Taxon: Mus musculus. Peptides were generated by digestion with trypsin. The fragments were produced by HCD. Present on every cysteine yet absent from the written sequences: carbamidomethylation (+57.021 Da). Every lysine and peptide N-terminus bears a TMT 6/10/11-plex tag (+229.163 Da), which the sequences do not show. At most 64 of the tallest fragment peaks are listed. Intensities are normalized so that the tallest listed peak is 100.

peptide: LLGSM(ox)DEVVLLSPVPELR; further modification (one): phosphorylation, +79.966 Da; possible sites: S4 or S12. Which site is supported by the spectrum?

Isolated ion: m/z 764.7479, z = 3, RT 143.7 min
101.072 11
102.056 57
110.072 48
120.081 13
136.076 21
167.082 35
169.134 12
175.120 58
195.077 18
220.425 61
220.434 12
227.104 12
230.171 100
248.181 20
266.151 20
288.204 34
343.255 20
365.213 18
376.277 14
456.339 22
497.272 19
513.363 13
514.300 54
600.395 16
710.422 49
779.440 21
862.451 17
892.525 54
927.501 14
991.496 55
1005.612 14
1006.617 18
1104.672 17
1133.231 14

Compatible with b4+ at 600.395, b6+ at 862.451 and b7+ at 991.496: S12. Not compatible: S4. Answer: S12 (LLGSM(ox)DEVVLLS(ph)PVPELR).

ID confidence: 99%
Fragment ions: 102.056 Imm-E | 175.120 y1+ | 227.104 internal-PE | 230.171 cleaved tag | 288.204 y2+ | 343.255 b1+ | 456.339 b2+ | 497.272 y4-NH3+ | 513.363 b3+ | 514.300 y4+ | 600.395 b4+ | 710.422 y6+ | 779.440 y7-H3PO4+ | 862.451 b6+ | 892.525 y8-H3PO4+ | 927.501 b7-CH4SO+ | 991.496 b7+ | 1005.612 y9-H3PO4+ | 1006.617 y9-H3PO4+ 13C | 1104.672 y10-H3PO4+